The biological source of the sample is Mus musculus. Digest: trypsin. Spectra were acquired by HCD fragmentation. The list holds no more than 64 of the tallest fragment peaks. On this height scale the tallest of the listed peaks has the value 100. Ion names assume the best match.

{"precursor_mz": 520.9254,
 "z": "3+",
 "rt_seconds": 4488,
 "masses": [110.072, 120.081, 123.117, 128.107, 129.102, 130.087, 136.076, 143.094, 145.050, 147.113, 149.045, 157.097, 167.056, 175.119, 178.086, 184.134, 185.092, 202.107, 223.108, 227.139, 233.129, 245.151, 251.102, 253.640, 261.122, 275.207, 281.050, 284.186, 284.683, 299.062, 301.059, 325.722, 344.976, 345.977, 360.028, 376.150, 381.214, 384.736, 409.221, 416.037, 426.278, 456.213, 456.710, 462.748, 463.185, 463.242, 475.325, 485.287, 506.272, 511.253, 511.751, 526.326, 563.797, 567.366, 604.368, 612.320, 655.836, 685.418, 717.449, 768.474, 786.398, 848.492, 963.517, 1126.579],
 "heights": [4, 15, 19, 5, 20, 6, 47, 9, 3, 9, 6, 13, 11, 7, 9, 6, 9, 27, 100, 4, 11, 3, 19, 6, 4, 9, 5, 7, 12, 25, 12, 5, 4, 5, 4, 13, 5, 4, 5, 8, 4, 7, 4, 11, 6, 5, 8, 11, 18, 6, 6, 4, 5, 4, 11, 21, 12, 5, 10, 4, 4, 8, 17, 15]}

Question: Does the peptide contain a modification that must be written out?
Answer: No.

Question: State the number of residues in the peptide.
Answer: A total of 13 residues.

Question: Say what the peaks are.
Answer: [(147.113, "y1+ +K"), (275.207, "y2+ +K"), (475.325, "y4+ +SI"), (604.368, "y5+ +E"), (717.449, "y6+ +L"), (848.492, "y7+ +M"), (963.517, "y8+ +D"), (1126.579, "y9+ +Y"), (563.797, "y9++"), (612.320, "y10++ +P"), (655.836, "y11++ +S"), (251.102, "b2+ +SY"), (129.102, "y1-H2O+"), (130.087, "y1-NH3+"), (223.108, "a2+"), (157.097, "int SP-CO"), (185.092, "int SP"), (233.129, "int PY-CO"), (261.122, "int PY"), (376.150, "int PYD"), (463.185, "int SPYD"), (136.076, "imm(Y)")]

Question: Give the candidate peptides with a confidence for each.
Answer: SYSPYDMLESIKK
Assignment confidence: near certain

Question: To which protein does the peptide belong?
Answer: Annexin A2 (Anxa2, P07356), residues 234 to 246.